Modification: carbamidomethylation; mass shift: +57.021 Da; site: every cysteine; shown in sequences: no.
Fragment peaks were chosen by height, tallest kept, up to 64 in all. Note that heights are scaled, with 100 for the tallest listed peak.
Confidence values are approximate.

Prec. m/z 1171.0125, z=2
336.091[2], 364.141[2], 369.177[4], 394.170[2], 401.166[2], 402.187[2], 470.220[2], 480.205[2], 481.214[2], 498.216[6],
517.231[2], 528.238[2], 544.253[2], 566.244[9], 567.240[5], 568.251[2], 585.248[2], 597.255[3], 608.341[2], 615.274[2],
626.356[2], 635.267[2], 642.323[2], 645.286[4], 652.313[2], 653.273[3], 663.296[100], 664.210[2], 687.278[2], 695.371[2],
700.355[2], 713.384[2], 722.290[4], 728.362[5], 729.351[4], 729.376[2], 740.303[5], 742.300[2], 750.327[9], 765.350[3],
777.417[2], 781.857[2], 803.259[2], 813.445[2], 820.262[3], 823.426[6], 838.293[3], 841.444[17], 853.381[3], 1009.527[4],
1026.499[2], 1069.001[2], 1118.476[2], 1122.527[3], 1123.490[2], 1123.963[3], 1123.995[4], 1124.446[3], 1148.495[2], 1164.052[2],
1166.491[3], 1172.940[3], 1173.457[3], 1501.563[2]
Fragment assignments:
| m/z | ion |
|---|---|
| 566.244 | y5 |
| 663.296 | y6 +P |
| 750.327 | y7 +S |
| 626.356 | b7 |
| 713.384 | b8 +S |
| 841.444 | b10 +GA |
| 1009.527 | b12 +PA |
| 645.286 | y6-H2O |
| 608.341 | b7-H2O |
| 695.371 | b8-H2O |
| 823.426 | b10-H2O |
| 813.445 | a10 |
| 369.177 | internal SSPP |
| 401.166 | internal PSSE |
| 498.216 | internal PPSSE |
| 664.210 | internal PAS[Phospho]PAC |
First choice: LLSPAGSSGAPAS[Phospho]PACSSPPSSEF, probability 85%
Share of listed intensity explained: 59%
Cleavages seen: 7 of 23
Source protein: Ubiquitin carboxyl-terminal hydrolase 11 (USP11, P51784)
Location: 936-959
Species: Homo sapiens
Neutral mass: 2340.010 Da
Cleavage: one end was not made by the enzyme

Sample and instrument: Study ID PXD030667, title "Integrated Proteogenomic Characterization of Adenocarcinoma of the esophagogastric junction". Taxonomy: Homo sapiens. Peptides were produced with trypsin as the protease. Source instrument: autoflex.